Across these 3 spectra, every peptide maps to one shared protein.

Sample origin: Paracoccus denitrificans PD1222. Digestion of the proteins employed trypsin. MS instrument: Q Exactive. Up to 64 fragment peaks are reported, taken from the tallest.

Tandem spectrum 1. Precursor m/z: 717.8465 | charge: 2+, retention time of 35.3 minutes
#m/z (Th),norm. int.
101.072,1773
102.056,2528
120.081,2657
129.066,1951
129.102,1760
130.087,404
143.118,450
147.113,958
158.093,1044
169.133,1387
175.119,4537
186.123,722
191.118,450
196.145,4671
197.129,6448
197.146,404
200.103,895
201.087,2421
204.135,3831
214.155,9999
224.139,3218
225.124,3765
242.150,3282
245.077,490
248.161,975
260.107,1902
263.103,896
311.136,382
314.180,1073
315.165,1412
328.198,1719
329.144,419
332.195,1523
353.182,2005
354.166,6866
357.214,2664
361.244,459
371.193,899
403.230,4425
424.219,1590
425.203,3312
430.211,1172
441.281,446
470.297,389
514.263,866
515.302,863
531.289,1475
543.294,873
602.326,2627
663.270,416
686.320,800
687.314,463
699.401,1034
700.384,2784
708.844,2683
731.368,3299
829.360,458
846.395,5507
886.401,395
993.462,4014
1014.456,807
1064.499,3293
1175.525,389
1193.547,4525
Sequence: QIEAFDEAQAQGK (99%)
Interpreted peaks: 101.07 is a1, 102.06 is immonium E, 120.08 is immonium F, 129.10 is y1-18, 130.09 is y1-17, 147.11 is y1, 186.12 is y2-18, 200.10 is int AQ, 201.09 is int EA, 204.14 is y2, 214.16 is a2, 224.14 is b2-18, 225.12 is b2-17, 242.15 is b2, 245.08 is int DE, 263.10 is int FD, 311.14 is int EAQ-18, 314.18 is y3-18, 315.17 is y3-17, 329.14 is int EAQ, 332.20 is y3, 353.18 is b3-18, 354.17 is b3-17, 371.19 is b3, 403.23 is y4, 424.22 is b4-18, 425.20 is b4-17, 514.26 is y5-17, 531.29 is y5, 602.33 is y6, 686.32 is b6-18, 708.84 is prec-18^2+, 731.37 is y7, 846.40 is y8, 886.40 is b8-18, 993.46 is y9, 1014.46 is b9-18, 1064.50 is y10, 1175.53 is y11-18, 1193.55 is y11

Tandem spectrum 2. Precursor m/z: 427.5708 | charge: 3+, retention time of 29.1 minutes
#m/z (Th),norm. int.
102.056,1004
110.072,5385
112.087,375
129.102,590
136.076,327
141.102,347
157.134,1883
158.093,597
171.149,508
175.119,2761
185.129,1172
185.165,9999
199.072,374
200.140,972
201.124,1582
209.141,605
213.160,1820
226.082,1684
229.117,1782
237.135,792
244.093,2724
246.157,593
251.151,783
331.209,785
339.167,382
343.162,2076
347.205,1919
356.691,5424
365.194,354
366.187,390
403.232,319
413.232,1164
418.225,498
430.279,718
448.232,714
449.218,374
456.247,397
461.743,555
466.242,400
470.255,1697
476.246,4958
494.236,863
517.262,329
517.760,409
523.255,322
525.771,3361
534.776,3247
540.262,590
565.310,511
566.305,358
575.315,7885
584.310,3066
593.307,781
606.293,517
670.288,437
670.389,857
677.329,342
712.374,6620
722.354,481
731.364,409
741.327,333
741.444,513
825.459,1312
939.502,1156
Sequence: IVENLHVETAR (99%)
Interpreted peaks: 102.06 is immonium E, 110.07 is immonium H, 112.09 is immonium R-17, 158.09 is y1-17, 175.12 is y1, 185.17 is a2, 201.12 is int VE-28, 209.14 is int HV-28, 213.16 is b2, 226.08 is int EN-18, 229.12 is int VE, 237.14 is int HV, 244.09 is int EN, 246.16 is y2, 251.15 is int LH, 343.16 is int VEN, 347.21 is y3, 356.69 is y6^2+, 365.19 is int NLH, 403.23 is b7^2+, 413.23 is y7^2+, 456.25 is b4, 461.74 is y8-17^2+, 470.26 is y8^2+, 476.25 is y4, 494.24 is int ENLH, 525.77 is y9-18^2+, 534.78 is y9^2+, 575.32 is y5, 584.31 is y10^2+, 712.37 is y6, 825.46 is y7, 939.50 is y8

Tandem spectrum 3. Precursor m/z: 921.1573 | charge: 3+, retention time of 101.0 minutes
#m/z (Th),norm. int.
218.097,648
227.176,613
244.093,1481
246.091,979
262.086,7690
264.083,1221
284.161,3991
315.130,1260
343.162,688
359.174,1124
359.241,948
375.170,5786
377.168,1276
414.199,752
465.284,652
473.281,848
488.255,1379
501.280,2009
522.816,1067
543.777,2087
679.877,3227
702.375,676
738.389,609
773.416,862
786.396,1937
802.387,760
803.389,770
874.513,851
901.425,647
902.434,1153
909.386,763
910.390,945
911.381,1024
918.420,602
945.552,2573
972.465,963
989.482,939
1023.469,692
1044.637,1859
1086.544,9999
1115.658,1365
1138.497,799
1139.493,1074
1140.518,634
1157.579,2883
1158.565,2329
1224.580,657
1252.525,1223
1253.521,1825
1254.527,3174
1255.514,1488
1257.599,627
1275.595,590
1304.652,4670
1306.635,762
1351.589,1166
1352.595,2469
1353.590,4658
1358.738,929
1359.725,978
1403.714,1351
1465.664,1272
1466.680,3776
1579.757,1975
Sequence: TLIHPAQLAVANEVFAPSEAEVDLAR (99%)
Interpreted peaks: 315.13 is int ANE, 343.16 is int NEV, 359.24 is y3, 414.20 is int VANE, 465.28 is b4, 473.28 is b9^2+, 522.82 is b10^2+, 543.78 is y10^2+, 679.88 is b13^2+, 702.38 is y6, 773.42 is y7, 874.51 is b8, 945.55 is b9, 972.47 is y9-17, 989.48 is y9, 1044.64 is b10, 1086.54 is y10, 1115.66 is b11, 1157.58 is y11, 1304.65 is y12, 1358.74 is b13, 1403.71 is y13
Looks chimeric with: NMITGAAQM(+15.99)DGAILVVNAADGPMPQTR/3 at m/z 920.11, with 246.09 is b2, 359.17 is b3, 501.28 is y4, 786.40 is y7, 901.43 is y8

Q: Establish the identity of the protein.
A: Citryl-CoA lyase (Pden_0563, A1AZI1).

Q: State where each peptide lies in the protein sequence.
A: TLIHPAQLAVANEVFAPSEAEVDLAR (207-232), QIEAFDEAQAQGK (234-246), IVENLHVETAR (255-265).

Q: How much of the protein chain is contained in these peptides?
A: Residue count: 50 covered of 279 total (18%).